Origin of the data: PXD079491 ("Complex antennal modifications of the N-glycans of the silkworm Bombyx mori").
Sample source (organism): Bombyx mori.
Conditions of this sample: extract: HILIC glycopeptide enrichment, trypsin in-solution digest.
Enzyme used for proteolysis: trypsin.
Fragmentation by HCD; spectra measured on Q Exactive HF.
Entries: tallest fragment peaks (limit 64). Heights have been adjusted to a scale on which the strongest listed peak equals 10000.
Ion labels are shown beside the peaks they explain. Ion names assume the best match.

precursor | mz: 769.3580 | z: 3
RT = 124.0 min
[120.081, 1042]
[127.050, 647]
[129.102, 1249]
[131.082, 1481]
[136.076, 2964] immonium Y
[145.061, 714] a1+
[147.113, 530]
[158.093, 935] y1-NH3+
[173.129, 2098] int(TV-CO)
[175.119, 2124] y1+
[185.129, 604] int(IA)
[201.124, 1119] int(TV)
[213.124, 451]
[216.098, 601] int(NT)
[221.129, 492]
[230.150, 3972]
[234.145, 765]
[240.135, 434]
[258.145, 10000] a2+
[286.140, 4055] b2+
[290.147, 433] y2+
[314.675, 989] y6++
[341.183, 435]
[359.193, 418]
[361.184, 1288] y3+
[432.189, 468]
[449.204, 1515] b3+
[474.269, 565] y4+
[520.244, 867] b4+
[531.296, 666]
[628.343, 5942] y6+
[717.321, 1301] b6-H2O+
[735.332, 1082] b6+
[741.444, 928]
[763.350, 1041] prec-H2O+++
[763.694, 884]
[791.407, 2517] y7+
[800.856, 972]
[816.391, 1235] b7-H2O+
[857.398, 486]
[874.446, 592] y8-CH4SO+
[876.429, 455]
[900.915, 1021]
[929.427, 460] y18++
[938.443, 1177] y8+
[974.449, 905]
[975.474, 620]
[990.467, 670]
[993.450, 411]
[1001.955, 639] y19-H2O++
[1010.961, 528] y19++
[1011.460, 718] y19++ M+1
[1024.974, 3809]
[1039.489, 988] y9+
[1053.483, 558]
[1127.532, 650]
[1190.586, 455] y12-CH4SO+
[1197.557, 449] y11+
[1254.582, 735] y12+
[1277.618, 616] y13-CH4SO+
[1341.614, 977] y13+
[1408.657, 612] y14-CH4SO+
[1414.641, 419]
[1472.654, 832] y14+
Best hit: [Carbamidomethyl]-DLYANTVMSGGTTM[Oxidation]YPGIADR 65%
Neutral mass: 2305.052 Da